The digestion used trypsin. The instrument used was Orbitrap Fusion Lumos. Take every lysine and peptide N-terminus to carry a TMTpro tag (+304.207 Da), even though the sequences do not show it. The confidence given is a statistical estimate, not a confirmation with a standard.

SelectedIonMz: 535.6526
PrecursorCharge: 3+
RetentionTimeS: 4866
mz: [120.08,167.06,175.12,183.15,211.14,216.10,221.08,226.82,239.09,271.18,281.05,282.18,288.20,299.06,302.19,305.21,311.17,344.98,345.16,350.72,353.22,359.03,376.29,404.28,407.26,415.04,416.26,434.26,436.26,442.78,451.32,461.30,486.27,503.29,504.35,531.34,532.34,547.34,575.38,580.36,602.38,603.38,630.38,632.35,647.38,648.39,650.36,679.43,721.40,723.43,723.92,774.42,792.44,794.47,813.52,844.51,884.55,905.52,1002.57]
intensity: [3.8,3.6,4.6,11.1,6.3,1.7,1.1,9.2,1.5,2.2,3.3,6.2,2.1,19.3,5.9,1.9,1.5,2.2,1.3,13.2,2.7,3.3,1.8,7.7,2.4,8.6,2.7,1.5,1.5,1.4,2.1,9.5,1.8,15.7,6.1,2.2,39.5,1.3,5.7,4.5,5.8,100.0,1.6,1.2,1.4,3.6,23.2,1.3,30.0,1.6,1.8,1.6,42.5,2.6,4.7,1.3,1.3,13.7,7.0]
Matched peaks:
ion	m/z
y(1)	175.12
y(2)	288.20
y(3)	416.26
y(4)	503.29
y(5)	650.36
y(6)	721.40
y(7)	792.44
y(8)	905.52
y(9)	1002.57
b(1)	404.28
b(2)	461.30
b(3)	532.34
b(4)	603.38
b(6)	813.52
b(7)	884.55
y(2)-NH3	271.18
y(4)-NH3	486.27
y(5)-H2O	632.35
y(7)-H2O	774.42
a(1)	376.29
a(3)	504.35
a(4)	575.38
PL-CO internal	183.15
PL internal	211.14
SQ internal	216.10
APL internal	282.18
AAPL internal	353.22
Imm-F	120.08
cleaved tag	305.21
Call: VGAAPLAAFSQIR
Confidence: 0.99
Modifications: only the fixed ones; Theoretical neutral mass: 1603.9371 Da; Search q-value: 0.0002; Observed mass: 1603.936 Da; Residues the ladder does not order: none